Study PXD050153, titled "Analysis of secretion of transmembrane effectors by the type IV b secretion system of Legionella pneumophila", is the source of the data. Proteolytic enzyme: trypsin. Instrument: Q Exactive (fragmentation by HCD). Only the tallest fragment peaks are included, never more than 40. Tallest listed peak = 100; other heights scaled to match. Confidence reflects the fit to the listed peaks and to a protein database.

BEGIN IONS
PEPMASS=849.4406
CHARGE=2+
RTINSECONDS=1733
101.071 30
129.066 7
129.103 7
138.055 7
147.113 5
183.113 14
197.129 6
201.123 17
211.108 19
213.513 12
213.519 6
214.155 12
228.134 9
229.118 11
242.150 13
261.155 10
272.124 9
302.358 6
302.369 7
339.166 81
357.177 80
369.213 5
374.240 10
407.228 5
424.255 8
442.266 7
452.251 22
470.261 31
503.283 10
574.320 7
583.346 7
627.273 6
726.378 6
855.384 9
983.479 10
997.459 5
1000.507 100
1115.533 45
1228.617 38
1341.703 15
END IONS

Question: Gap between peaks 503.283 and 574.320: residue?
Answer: Subtraction gives 71.037, which matches the residue mass of alanine (A) (71.037).

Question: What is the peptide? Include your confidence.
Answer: EVQILDPNNTAELNK (0.99)

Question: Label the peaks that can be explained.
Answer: 1000.507 -> y9, 339.166 -> b3-H2O, 357.177 -> b3, 1115.533 -> y10, 1228.617 -> y11, 470.261 -> b4, 101.071 -> imm. Q, 452.251 -> b4-H2O, 211.108 -> b2-H2O, 201.123 -> a2, 1341.703 -> y12, 242.150 -> int QI, 214.155 -> int QI-CO, 229.118 -> b2, 983.479 -> y9-NH3, 503.283 -> y4, 261.155 -> y2, 374.240 -> y3, 228.134 -> int VQ, 129.103 -> y1-H2O, 442.266 -> a4, 574.320 -> y5, 583.346 -> b5, 627.273 -> int PNNTAE, 726.378 -> y13-H2O^2, 147.113 -> y1

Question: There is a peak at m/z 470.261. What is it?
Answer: m/z 470.261 is identified as b4, representing the first 4 residues (EVQI), charge 1+.

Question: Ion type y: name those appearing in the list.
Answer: y1, y2, y3, y4, y5, y9, y10, y11 and y12.